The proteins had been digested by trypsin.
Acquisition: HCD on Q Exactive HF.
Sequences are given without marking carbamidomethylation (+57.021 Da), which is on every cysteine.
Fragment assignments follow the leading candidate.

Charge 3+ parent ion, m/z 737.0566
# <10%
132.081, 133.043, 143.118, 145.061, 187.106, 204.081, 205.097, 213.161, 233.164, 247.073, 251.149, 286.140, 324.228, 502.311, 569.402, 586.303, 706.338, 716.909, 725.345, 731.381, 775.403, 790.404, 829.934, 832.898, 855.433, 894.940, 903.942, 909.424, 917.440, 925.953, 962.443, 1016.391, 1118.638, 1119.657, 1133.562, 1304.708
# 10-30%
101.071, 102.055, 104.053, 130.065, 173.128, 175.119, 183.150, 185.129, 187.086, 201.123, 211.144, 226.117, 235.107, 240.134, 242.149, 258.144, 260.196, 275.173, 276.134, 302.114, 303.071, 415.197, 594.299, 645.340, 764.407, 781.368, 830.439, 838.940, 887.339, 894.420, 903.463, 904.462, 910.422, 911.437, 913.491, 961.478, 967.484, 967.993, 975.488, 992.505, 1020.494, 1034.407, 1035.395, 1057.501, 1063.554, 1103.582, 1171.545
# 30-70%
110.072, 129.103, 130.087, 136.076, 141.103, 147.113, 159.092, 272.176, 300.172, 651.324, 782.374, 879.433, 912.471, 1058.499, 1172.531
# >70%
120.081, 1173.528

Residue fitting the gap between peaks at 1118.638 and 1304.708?
Taking the difference yields 186.070, in agreement with tryptophan (W), residue mass 186.079.

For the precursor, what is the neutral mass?
Mass (neutral) 2208.148 Da, computed as (m/z − 1.00728) × 3.

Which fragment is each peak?
147.11 [y1 +K] | 260.20 [y2 +L] | 569.40 [y5 +PIV] | 502.31 [y8^2+ +FMR] | 1118.64 [y9 +D] | 1304.71 [y10 +W] | 716.91 [y11^2+ +K] | 838.94 [y13^2+ +ED] | 912.47 [y14^2+ +F] | 145.06 [b2 +GS] | 258.14 [b3 +L] | 925.95 [b15^2+] | 975.49 [b16^2+ +V] | 129.10 [y1-H2O] | 130.09 [y1-NH3] | 829.93 [y13-H2O^2+] | 830.44 [y13-NH3^2+] | 903.46 [y14-H2O^2+] | 967.99 [y15-NH3^2+] | 240.13 [b3-H2O] | 917.44 [b15-NH3^2+] | 731.38 [precursor-NH3^3+] | 101.07 [immonium Q] | 102.06 [immonium E] | 104.05 [immonium M] | 120.08 [immonium F] | 159.09 [immonium W]

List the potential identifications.
  GSLQFEDKWDFMRPIVLK (confidence 99%)
Probable second peptide in the scan: TPDGTENGDFLALDLGGTNFR, 3+, precursor 737.35. Ions: 175.12 [y1] | 594.30 [y5] | 651.32 [y6] | 764.41 [y7] | 879.43 [y8] | 887.34 [b9] | 1034.41 [b10] | 1063.55 [y10]